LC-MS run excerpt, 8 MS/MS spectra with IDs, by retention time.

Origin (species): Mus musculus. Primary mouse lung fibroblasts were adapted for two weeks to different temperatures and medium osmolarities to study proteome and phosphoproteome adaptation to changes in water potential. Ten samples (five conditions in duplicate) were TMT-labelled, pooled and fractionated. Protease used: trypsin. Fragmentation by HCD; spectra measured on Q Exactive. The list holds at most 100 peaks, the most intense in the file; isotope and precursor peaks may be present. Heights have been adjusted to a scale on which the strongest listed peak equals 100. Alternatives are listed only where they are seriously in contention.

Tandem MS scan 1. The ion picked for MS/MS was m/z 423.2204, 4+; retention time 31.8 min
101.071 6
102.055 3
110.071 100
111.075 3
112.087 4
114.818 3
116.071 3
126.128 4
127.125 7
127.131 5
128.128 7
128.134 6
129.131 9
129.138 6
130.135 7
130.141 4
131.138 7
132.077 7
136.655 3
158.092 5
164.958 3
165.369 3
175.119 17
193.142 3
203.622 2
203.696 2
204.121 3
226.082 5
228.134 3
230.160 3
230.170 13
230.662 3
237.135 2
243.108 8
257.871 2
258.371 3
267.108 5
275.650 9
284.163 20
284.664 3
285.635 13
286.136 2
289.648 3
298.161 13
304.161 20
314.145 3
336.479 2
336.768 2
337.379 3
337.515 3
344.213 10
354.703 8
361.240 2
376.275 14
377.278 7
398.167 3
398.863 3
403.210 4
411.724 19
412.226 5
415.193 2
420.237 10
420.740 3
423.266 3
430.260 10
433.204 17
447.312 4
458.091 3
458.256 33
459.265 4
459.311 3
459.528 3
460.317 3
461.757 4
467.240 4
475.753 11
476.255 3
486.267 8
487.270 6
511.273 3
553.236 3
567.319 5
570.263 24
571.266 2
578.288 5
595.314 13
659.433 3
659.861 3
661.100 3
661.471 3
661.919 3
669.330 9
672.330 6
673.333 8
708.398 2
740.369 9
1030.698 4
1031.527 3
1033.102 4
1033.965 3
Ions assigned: 101.071: immonium Q, 102.055: immonium E, 110.071: immonium H, 111.075: immonium H iso1, 112.087: immonium R-NH3, 126.128: tag reporter, 127.125: tag reporter, 127.131: tag reporter, 128.128: tag reporter, 128.134: tag reporter, 129.131: tag reporter, 129.138: tag reporter, 130.135: tag reporter, 130.141: tag reporter, 131.138: tag reporter, 158.092: y1-NH3, 175.119: y1, 228.134: internal LN, 230.170: tag ion, 237.135: internal VH, 243.108: internal NQ, 267.108: internal HE, 285.635: y4(2+), 286.136: y4(2+) iso1, 289.648: b3-NH3(2+), 298.161: b3(2+), 304.161: y2, 314.145: internal NQA, 344.213: b1, 354.703: b4(2+), 403.210: b5-NH3(2+), 411.724: b5(2+), 412.226: b5(2+) iso1, 415.193: y3-H2O, 430.260: a2, 433.204: y3, 458.256: b2, 467.240: b6-NH3(2+), 475.753: b6(2+), 476.255: b6(2+) iso1, 511.273: b7(2+), 553.236: y4-NH3, 567.319: a3, 570.263: y4, 571.266: y4 iso1, 578.288: b3-NH3, 595.314: b3, 669.330: y5, 708.398: b4, 740.369: y6
Call: (+229.16)-NNHLNQAVHEER
Certainty: 99%
Protein's organism: Mus musculus; Neutral mass: 1688.852 Da

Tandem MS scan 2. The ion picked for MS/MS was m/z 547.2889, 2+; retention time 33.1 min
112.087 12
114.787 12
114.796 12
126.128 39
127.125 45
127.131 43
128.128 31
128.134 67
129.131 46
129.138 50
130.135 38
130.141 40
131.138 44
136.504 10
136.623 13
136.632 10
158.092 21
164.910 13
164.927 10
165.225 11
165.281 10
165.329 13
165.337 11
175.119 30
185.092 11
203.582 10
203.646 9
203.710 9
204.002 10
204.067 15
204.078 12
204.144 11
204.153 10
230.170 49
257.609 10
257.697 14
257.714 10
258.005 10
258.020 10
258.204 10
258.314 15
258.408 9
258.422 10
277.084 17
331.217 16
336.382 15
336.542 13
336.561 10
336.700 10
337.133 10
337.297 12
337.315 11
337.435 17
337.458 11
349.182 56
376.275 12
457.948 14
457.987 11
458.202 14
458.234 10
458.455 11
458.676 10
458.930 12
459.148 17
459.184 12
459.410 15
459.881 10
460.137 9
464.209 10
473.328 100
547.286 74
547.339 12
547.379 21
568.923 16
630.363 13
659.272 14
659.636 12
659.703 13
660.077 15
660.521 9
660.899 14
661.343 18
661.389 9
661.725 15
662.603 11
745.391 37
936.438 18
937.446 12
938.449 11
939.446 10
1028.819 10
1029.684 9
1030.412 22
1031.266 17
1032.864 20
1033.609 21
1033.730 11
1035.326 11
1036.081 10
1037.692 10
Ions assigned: 112.087: immonium R-NH3, 126.128: tag reporter, 127.125: tag reporter, 127.131: tag reporter, 128.128: tag reporter, 128.134: tag reporter, 129.131: tag reporter, 129.138: tag reporter, 130.135: tag reporter, 130.141: tag reporter, 131.138: tag reporter, 158.092: y1-NH3, 175.119: y1, 230.170: tag ion, 331.217: b1, 349.182: y3, 464.209: y4, 473.328: a3, 547.286: precursor(2+), 630.363: b4, 745.391: b5
Call: (+229.16)-TLGEDSSR
Certainty: 90%
Protein's organism: Mus musculus; Neutral mass: 1092.563 Da

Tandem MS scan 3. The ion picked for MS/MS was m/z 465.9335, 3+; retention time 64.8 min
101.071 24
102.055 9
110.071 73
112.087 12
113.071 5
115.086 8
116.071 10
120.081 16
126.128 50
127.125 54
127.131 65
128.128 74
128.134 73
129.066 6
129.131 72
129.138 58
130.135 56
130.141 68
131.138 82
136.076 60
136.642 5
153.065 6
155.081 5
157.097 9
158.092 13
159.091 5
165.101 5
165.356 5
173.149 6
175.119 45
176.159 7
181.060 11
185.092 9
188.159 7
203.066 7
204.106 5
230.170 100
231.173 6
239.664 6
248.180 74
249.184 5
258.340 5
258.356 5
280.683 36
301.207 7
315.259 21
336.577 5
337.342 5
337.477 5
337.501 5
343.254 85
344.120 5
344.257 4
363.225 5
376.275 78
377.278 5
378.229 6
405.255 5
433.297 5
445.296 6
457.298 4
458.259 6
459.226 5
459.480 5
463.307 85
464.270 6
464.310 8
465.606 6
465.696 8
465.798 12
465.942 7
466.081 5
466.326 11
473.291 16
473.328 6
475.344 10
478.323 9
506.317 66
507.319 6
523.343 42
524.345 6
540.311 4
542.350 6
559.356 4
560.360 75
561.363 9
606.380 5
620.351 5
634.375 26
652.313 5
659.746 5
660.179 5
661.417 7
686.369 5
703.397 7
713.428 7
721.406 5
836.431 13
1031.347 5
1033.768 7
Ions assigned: 101.071: immonium Q, 126.128: tag reporter, 127.125: tag reporter, 127.131: tag reporter, 128.128: tag reporter, 128.134: tag reporter, 129.131: tag reporter, 129.138: tag reporter, 130.135: tag reporter, 130.141: tag reporter, 131.138: tag reporter, 136.076: immonium Y, 157.097: internal PS-CO, 185.092: internal PS, 203.066: internal SD, 230.170: tag ion, 231.173: tag ion iso1, 280.683: y3(2+), 315.259: a1, 343.254: b1, 344.257: b1 iso1, 376.275: y1, 377.278: y1 iso1, 445.296: y2-H2O, 463.307: y2, 464.310: y2 iso1, 478.323: a2, 506.317: b2, 507.319: b2 iso1, 542.350: y3-H2O, 560.360: y3, 561.363: y3 iso1, 606.380: a3, 634.375: b3, 703.397: b4-H2O, 721.406: b4, 836.431: b5
Call: (+229.16)-LYQSDPSK(+229.16)
Certainty: 99%
Protein's organism: Mus musculus; Neutral mass: 1394.779 Da

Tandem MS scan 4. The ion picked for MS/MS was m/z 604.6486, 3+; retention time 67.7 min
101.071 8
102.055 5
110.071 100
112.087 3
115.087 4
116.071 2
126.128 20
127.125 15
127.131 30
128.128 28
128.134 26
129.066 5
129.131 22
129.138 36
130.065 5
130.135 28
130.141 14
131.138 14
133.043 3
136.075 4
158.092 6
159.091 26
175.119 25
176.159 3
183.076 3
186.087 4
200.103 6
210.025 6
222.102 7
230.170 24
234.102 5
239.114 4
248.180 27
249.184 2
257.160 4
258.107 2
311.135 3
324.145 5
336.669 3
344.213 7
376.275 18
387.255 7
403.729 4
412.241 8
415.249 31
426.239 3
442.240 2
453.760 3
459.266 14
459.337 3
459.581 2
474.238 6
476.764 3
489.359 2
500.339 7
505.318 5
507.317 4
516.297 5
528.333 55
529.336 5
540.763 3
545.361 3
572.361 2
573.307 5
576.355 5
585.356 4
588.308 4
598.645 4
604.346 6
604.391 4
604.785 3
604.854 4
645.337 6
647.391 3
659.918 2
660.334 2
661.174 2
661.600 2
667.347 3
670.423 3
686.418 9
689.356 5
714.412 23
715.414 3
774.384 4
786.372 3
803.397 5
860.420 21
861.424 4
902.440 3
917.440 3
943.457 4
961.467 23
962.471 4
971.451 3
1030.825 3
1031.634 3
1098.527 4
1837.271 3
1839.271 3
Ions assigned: 101.071: immonium Q, 102.055: immonium E, 110.071: immonium H, 112.087: immonium R-NH3, 126.128: tag reporter, 127.125: tag reporter, 127.131: tag reporter, 128.128: tag reporter, 128.134: tag reporter, 129.131: tag reporter, 129.138: tag reporter, 130.135: tag reporter, 130.141: tag reporter, 131.138: tag reporter, 158.092: y1-NH3, 159.091: immonium W, 175.119: y1, 186.087: internal GQ, 230.170: tag ion, 239.114: internal HT, 257.160: y2-NH3, 324.145: internal WH, 336.669: y6-NH3(2+), 344.213: b1, 387.255: a2, 415.249: b2, 426.239: b5(2+), 442.240: y4-NH3, 459.266: y4, 476.764: b6(2+), 500.339: a3, 528.333: b3, 529.336: b3 iso1, 540.763: y10-H2O(2+), 588.308: y5, 598.645: precursor-H2O(3+), 686.418: a4, 689.356: y6, 714.412: b4, 715.414: b4 iso1, 786.372: y7-NH3, 803.397: y7, 860.420: y8, 861.424: y8 iso1, 943.457: y9-H2O, 961.467: y9, 962.471: y9 iso1, 1098.527: y10
Call: (+229.16)-NALWHTGNTEGQVR
Certainty: 99%
Protein's organism: Mus musculus; Neutral mass: 1810.924 Da

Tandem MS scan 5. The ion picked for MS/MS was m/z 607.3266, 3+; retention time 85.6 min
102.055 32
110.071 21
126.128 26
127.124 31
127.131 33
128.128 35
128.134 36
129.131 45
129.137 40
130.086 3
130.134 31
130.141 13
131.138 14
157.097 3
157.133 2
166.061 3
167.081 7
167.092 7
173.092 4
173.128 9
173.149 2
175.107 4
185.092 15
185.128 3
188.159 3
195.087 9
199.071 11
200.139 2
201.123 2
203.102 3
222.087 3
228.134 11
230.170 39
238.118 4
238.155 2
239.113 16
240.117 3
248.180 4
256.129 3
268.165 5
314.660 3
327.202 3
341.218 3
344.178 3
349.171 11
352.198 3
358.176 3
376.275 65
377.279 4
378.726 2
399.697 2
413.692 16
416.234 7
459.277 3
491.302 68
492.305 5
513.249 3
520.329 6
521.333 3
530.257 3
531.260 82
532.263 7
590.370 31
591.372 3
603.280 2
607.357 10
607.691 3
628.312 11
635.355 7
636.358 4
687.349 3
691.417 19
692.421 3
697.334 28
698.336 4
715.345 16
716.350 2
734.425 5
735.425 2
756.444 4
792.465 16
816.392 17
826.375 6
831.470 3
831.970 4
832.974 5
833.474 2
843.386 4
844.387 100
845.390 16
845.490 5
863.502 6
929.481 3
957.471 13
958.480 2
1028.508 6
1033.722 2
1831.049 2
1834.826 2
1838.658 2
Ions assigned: 102.055: immonium E, 126.128: tag reporter, 127.124: tag reporter, 127.131: tag reporter, 128.128: tag reporter, 128.134: tag reporter, 129.131: tag reporter, 129.137: tag reporter, 130.134: tag reporter, 130.141: tag reporter, 131.138: tag reporter, 157.097: internal PS-CO, 157.133: internal LA-CO, 167.081: internal PS-H2O, 173.092: internal AT, 173.128: internal TV-CO, 175.107: internal TT-CO, 185.092: internal PS, 185.128: internal LA, 201.123: internal TV, 203.102: internal TT, 230.170: tag ion, 376.275: y1, 377.279: y1 iso1, 416.234: b2, 491.302: y2, 492.305: y2 iso1, 513.249: b3-H2O, 531.260: b3, 532.263: b3 iso1, 590.370: y3, 591.372: y3 iso1, 628.312: b4, 687.349: a5, 691.417: y4, 692.421: y4 iso1, 697.334: b5-H2O, 698.336: b5-H2O iso1, 715.345: b5, 716.350: b5 iso1, 792.465: y5, 816.392: a6, 826.375: b6-H2O, 844.387: b6, 845.390: b6 iso1, 845.490: y6-H2O, 863.502: y6, 929.481: a7, 957.471: b7, 958.480: b7 iso1, 1028.508: b8
Call: (+229.16)-GEDPSELATTVDK(+229.16)
Certainty: 99%
Protein's organism: Mus musculus; Neutral mass: 1818.958 Da

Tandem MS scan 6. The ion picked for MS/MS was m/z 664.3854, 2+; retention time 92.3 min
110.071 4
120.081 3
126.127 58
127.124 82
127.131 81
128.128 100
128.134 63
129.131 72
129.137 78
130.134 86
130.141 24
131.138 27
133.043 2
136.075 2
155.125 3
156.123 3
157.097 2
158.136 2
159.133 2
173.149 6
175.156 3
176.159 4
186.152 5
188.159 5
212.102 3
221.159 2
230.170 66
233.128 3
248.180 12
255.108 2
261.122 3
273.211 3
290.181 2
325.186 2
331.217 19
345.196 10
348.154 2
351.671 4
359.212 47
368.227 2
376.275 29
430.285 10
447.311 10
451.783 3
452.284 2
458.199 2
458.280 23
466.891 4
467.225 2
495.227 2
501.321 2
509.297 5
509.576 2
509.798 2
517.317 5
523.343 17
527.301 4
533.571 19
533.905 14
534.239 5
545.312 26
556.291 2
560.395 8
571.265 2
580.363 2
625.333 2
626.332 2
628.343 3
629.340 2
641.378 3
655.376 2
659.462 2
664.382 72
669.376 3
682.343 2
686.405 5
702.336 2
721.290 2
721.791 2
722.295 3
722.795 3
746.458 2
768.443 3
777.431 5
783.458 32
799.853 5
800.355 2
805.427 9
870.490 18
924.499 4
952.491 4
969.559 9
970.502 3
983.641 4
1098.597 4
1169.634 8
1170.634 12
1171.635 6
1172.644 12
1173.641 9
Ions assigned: 120.081: immonium F, 126.127: tag reporter, 127.124: tag reporter, 127.131: tag reporter, 128.128: tag reporter, 128.134: tag reporter, 129.131: tag reporter, 129.137: tag reporter, 130.134: tag reporter, 130.141: tag reporter, 131.138: tag reporter, 136.075: immonium Y, 230.170: tag ion, 233.128: internal PY-CO, 261.122: internal PY, 331.217: a1, 348.154: internal SPY, 359.212: b1, 376.275: y1, 430.285: a2, 458.280: b2, 517.317: a3, 523.343: y2, 527.301: b3-H2O, 545.312: b3, 655.376: precursor-H2O(2+), 664.382: precursor(2+), 669.376: y3-NH3, 686.405: y3, 777.431: a5, 783.458: y4, 805.427: b5, 870.490: y5, 924.499: a6, 952.491: b6, 969.559: y6
Call: (+229.16)-EVSPYFK(+229.16)
Certainty: 99%
Protein's organism: Mus musculus; Neutral mass: 1326.756 Da
Likely interfering peptide: (+229.16)-DPNIVIAK(+229.16) (2+), giving 447.311: y2, 556.291: b3, 560.395: y3, 659.462: y4, 768.443: b5, 983.641: y7

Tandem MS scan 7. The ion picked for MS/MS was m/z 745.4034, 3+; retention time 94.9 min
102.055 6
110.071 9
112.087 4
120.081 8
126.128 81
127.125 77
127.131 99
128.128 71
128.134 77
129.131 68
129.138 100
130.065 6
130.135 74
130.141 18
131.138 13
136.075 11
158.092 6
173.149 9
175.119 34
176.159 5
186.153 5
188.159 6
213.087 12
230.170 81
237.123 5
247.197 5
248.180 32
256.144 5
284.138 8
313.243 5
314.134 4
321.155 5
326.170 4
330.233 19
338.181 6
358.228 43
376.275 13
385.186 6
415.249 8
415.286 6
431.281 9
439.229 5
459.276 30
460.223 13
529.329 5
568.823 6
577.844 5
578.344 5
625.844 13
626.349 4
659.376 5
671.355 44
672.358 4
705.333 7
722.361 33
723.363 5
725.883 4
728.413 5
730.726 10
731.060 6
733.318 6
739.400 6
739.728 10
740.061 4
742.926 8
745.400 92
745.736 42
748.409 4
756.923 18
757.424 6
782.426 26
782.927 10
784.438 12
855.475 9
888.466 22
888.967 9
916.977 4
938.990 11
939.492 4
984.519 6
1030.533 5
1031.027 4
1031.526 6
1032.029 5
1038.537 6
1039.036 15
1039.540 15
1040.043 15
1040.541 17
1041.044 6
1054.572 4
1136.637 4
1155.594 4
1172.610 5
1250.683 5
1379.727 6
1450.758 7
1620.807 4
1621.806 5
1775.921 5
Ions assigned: 102.055: immonium E, 112.087: immonium R-NH3, 126.128: tag reporter, 127.125: tag reporter, 127.131: tag reporter, 128.128: tag reporter, 128.134: tag reporter, 129.131: tag reporter, 129.138: tag reporter, 130.135: tag reporter, 130.141: tag reporter, 131.138: tag reporter, 136.075: immonium Y, 158.092: y1-NH3, 175.119: y1, 213.087: internal PD, 230.170: tag ion, 256.144: internal PW-CO, 284.138: internal PW, 314.134: internal TPD, 321.155: y2-NH3, 326.170: internal PDL, 330.233: a1, 338.181: y2, 358.228: b1, 385.186: internal PWT, 415.286: internal GK(+229.16), 431.281: a2, 439.229: y3, 459.276: b2, 529.329: internal NGK(+229.16), 568.823: y7(2+), 625.844: y8(2+), 626.349: y8(2+) iso1, 671.355: b4, 672.358: b4 iso1, 705.333: y5-NH3, 722.361: y5, 723.363: y5 iso1, 725.883: y10(2+), 739.400: precursor-H2O(3+), 739.728: precursor-NH3(3+), 740.061: precursor-NH3(3+) iso1, 745.400: precursor(3+), 745.736: precursor(3+) iso1, 748.409: b10-NH3(2+), 756.923: b10(2+), 757.424: b10(2+) iso1, 782.426: y11(2+), 782.927: y11(2+) iso1, 784.438: b5, 855.475: b6, 888.466: y13(2+), 888.967: y13(2+) iso1, 938.990: y14(2+), 939.492: y14(2+) iso1, 984.519: b7, 1136.637: y7, 1250.683: y8, 1379.727: y9, 1450.758: y10, 1775.921: y13
Call: (+229.16)-QTPDLAENGK(+229.16)PWTYR
Certainty: 99%
Protein's organism: Mus musculus; Neutral mass: 2233.188 Da

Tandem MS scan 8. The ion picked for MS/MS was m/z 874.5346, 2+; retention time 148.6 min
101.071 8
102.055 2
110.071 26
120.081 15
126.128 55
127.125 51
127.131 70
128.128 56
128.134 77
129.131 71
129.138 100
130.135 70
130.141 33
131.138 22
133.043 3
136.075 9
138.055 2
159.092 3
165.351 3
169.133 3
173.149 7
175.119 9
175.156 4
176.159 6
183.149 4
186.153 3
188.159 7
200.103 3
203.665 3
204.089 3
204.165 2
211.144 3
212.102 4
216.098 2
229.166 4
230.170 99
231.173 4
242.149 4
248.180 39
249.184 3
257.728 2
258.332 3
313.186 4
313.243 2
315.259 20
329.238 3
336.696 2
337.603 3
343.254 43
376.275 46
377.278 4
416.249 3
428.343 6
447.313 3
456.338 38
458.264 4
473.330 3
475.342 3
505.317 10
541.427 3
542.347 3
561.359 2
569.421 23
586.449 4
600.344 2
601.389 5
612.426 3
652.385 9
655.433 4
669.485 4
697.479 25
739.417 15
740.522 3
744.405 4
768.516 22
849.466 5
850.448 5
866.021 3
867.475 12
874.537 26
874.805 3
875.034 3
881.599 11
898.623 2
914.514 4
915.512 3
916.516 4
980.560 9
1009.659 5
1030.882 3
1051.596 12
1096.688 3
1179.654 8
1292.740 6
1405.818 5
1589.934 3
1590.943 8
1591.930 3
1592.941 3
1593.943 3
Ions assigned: 101.071: immonium Q, 102.055: immonium E, 120.081: immonium F, 126.128: tag reporter, 127.125: tag reporter, 127.131: tag reporter, 128.128: tag reporter, 128.134: tag reporter, 129.131: tag reporter, 129.138: tag reporter, 130.135: tag reporter, 130.141: tag reporter, 131.138: tag reporter, 200.103: internal QA, 216.098: internal QS, 230.170: tag ion, 231.173: tag ion iso1, 242.149: internal LQ, 313.186: internal LQA, 315.259: a1, 343.254: b1, 376.275: y1, 377.278: y1 iso1, 428.343: a2, 456.338: b2, 505.317: y2, 541.427: a3, 569.421: b3, 652.385: y3, 669.485: a4, 697.479: b4, 739.417: y4, 740.522: a5, 768.516: b5, 849.466: y5-H2O, 850.448: y5-NH3, 866.021: precursor-NH3(2+), 867.475: y5, 874.537: precursor(2+), 875.034: precursor(2+) iso1, 881.599: b6, 980.560: y6, 1009.659: b7, 1051.596: y7, 1096.688: b8, 1179.654: y8, 1292.740: y9, 1405.818: y10
Call: (+229.16)-LLLQAIQSFEK(+229.16)
Certainty: 99%
Protein's organism: Mus musculus; Neutral mass: 1747.055 Da